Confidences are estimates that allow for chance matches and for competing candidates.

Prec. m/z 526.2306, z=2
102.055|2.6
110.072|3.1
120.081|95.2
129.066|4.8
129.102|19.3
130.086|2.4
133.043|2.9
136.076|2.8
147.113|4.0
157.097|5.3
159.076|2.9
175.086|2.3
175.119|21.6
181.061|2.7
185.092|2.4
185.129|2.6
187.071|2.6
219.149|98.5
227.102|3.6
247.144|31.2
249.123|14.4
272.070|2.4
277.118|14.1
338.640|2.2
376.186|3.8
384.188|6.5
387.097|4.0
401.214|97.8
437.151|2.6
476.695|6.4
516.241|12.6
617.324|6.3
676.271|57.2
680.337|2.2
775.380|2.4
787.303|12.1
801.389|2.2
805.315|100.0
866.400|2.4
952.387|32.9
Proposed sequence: VFEC[+57.0215]DPER
Assignment confidence: 99%
Alternatives: none close
Elemental formula: C44H66N12O16S
Monoisotopic mass: 1050.4440 Da
Intensity explained: 89%
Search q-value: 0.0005
From protein: Pentapeptide repeat-containing protein (C7S16_4341, A0AAW9CRW0)
Location: 111-118
Organism: Burkholderia thailandensis
Measured neutral mass: 1050.447 Da
Identified fragments: 102.055 E immonium; 120.081 F immonium; 133.043 C(cam) immonium; 175.119 y1; 219.149 a2; 227.102 internal PE; 247.144 b2; 249.123 internal FE-CO; 277.118 internal FE; 338.640 y5++; 376.186 b3; 384.188 y3-NH3; 401.214 y3; 437.151 internal FEC[+57.0215]; 476.695 y7++; 516.241 y4; 676.271 y5; 787.303 y6-H2O; 805.315 y6; 952.387 y7

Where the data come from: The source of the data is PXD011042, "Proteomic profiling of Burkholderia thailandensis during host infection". Species in the dataset: Homo sapiens and Burkholderia thailandensis. Experimental condition: extract: total lysate (input); fraction: gel band 9. The peptides result from digestion with trypsin. Data acquired on Q Exactive.